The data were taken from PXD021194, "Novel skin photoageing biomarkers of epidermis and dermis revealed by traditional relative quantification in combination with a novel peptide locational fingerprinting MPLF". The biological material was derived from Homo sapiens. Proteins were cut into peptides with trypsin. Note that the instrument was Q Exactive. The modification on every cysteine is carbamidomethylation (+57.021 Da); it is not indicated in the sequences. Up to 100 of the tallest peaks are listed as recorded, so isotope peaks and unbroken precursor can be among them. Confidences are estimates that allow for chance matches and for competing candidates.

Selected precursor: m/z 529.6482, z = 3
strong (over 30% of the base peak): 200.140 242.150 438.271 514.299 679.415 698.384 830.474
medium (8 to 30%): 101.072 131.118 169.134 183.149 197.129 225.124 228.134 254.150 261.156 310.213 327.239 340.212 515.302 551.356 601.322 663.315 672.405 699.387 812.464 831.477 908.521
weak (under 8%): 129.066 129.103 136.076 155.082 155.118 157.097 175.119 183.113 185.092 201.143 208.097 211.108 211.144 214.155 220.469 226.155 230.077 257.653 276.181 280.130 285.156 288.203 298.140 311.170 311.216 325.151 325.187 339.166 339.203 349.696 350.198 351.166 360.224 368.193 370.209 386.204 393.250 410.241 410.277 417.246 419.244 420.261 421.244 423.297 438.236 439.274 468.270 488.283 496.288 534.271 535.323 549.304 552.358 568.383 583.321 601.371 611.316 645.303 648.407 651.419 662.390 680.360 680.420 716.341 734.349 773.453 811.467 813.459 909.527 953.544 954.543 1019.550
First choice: LQPVLQPLPSPGVGGK
ID confidence: confident
Modifications: none
Molecular formula: C73H123N19O20
Precursor mass error: +2.3 ppm
Explained intensity: 64%
Cleavages seen: 11 of 15
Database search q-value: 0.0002
Protein's organism: Homo sapiens
Observed mass: 1585.923 Da
Stretches of unproven order: L1-Q2, P9-S10, G14-K16
Labelled peaks: 101.07 (immonium Q), 129.10 (y1-18), 155.08 (internal PG), 157.10 (internal GV), 169.13 (internal PV-28), 183.15 (internal PL-28), 185.09 (internal PS), 197.13 (internal PV), 211.14 (internal PL), 214.16 (a2), 225.12 (b2-17), 242.15 (b2), 254.15 (internal PGV), 257.65 (y6^2+), 261.16 (y3), 310.21 (internal PVL), 311.17 (internal PGVG), 311.22 (internal PVL 13C), 325.19 (internal QPV), 339.17 (internal PSPG), 339.20 (b3), 349.70 (y8^2+), 350.20 (y8^2+ 13C), 360.22 (y4), 368.19 (internal PGVGG), 410.28 (a4), 417.25 (y5), 420.26 (b4-18), 421.24 (b4-17), 438.24 (internal PSPGV), 438.27 (b4), 439.27 (b4 13C), 514.30 (y6), 515.30 (y6 13C), 535.32 (internal PVLQP), 549.30 (internal PLPSPG), 551.36 (b5), 552.36 (b5 13C), 583.32 (y7-18), 648.41 (internal PVLQPL), 651.42 (a6), 662.39 (b6-17), 679.42 (b6), 680.42 (b6 13C), 698.38 (y8), 699.39 (y8 13C), 811.47 (y9), 908.52 (y10), 909.53 (y10 13C), 1019.55 (y11-17)